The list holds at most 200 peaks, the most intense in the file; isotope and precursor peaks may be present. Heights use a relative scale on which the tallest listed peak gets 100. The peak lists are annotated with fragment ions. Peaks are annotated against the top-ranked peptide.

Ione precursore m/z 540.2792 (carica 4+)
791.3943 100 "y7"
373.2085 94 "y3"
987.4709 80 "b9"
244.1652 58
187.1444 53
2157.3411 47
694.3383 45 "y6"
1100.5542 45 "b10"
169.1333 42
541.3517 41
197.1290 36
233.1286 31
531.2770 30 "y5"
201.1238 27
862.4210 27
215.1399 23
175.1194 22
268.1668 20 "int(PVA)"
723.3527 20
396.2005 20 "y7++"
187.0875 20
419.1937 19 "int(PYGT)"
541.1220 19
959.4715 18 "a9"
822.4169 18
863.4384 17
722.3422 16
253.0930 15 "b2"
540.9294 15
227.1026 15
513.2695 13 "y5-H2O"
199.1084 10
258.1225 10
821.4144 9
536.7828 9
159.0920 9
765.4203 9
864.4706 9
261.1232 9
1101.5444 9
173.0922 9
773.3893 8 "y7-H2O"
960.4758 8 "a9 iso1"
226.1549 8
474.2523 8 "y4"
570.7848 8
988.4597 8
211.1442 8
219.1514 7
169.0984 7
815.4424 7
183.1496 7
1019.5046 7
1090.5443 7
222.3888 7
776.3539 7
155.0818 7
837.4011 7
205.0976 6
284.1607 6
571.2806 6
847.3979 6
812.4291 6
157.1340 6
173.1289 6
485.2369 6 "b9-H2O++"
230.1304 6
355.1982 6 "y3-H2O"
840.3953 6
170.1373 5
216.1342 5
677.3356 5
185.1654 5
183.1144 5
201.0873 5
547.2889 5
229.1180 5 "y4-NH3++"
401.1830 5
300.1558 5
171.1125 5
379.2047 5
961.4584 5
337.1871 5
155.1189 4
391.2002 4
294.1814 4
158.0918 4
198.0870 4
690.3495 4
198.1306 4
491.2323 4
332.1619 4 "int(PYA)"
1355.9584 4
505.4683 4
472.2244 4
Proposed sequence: HDKPYAGFAIPVAPYGTPEK (confidence 85%); or other (confidence 15%)
Molecular formula: C102H148N24O28; Share of listed intensity explained: 38%; Bonds covered: 8 of 19; Source protein: HpcH/HpaI aldolase/citrate lyase domain-containing protein (BJF96_g15, A0A2J8CHM9); Position in protein: 238-257; Species: Verticillium dahliae

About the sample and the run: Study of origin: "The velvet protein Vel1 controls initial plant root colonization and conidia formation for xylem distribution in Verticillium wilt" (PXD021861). The sample was prepared from Verticillium dahliae JR2. Experimental condition: strain: JR2; material: mycelium; medium: potato dextrose medium; time: 72 h growth; extract: GFP-Trap affinity pull-down. Protease: trypsin. Mass spectrometer: Q Exactive HF. Peaks come from MaxQuant's processed lists, in which most multiply charged fragments are given as 1+.